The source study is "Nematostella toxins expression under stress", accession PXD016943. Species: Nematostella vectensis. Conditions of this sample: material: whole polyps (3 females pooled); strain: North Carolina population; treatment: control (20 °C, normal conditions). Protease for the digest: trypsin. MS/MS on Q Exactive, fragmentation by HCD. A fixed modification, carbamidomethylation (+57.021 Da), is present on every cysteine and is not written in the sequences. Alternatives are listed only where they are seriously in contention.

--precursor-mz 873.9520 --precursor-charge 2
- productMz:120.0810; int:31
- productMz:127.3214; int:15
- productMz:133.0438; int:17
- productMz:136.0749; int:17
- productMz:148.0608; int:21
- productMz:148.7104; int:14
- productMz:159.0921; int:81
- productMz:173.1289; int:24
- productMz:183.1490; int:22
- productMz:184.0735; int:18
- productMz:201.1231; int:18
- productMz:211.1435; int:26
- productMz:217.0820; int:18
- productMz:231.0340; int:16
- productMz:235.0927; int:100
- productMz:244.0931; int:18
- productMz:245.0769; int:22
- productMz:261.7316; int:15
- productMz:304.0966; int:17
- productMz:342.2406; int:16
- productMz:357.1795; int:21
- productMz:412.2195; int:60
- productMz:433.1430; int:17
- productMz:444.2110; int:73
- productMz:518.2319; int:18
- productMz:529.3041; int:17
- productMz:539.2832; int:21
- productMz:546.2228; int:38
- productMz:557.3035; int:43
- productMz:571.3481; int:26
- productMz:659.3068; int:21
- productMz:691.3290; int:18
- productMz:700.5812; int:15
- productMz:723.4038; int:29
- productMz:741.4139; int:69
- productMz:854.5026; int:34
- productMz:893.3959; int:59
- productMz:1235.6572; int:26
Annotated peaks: 235.09 y2+, 444.21 b4+, 741.41 b7+, 893.40 y8+, 854.50 b8+, 723.40 b7-H2O+, 173.13 a2+, 245.08 DE internal, 148.06 y1+, 539.28 b5-H2O+, 357.18 LQD internal, 217.08 y2-H2O+, 201.12 b2+, 244.09 QD internal, 304.10 GMD internal, 433.14 GMDE internal
Candidates, best first:
1. SLQDIIAILGMDELSE (confidence 0.90)
Elemental formula: C75H127N17O28S
Calculated mass: 1745.8757 Da
Backbone bonds with an ion: 6 of 15
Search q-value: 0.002
Organism: Nematostella vectensis
Neutral mass: 1745.889 Da
Order not fixed by the main ion series: S1-L2, Q3-D4, I5-A7, L9-L14